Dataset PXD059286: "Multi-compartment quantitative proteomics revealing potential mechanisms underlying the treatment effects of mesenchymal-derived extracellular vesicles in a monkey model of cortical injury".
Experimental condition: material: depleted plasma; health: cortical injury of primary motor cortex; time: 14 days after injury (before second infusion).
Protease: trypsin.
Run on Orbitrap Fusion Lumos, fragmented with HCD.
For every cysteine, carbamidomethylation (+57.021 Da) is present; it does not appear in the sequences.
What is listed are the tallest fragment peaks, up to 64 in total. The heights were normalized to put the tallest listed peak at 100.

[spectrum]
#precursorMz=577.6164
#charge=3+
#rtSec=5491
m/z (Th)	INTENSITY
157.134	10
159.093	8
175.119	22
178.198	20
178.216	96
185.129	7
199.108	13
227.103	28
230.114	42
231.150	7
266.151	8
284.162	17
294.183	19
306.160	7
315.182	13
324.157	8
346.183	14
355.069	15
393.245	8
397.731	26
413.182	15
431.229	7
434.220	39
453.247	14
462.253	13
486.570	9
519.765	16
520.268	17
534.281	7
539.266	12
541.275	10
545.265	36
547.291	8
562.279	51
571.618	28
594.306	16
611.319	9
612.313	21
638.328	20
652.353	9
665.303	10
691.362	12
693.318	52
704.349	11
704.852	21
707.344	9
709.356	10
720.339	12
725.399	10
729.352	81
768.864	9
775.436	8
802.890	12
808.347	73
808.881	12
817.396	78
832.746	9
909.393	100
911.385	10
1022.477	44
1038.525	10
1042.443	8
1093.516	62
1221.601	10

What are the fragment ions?
175.119 -> y1, 306.160 -> y2, 434.220 -> y3, 562.279 -> y4, 693.318 -> y5, 808.347 -> y6, 909.393 -> y7, 1022.477 -> y8, 1093.516 -> y9, 1221.601 -> y10, 704.349 -> y11++, 768.864 -> y12++, 817.396 -> y13++, 545.265 -> y13+++, 324.157 -> b3, 638.328 -> b5, 462.253 -> b8++, 1038.525 -> b9, 519.765 -> b9++, 808.881 -> y13-NH3++, 691.362 -> b6-H2O, 346.183 -> b6-H2O++, 453.247 -> b8-H2O++, 571.618 -> precursor-H2O+++, 157.134 -> AL-CO internal, 185.129 -> AL internal, 199.108 -> PE-CO internal, 227.103 -> PE internal, 315.182 -> WK internal, 413.182 -> PEW internal, 541.275 -> PEWK internal, 612.313 -> PEWKA internal, 725.399 -> PEWKAL internal, 159.093 -> imm. W, 520.268 -> b9++ iso1

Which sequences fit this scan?
PPEWKALTDMQQMR
P(correct): 0.99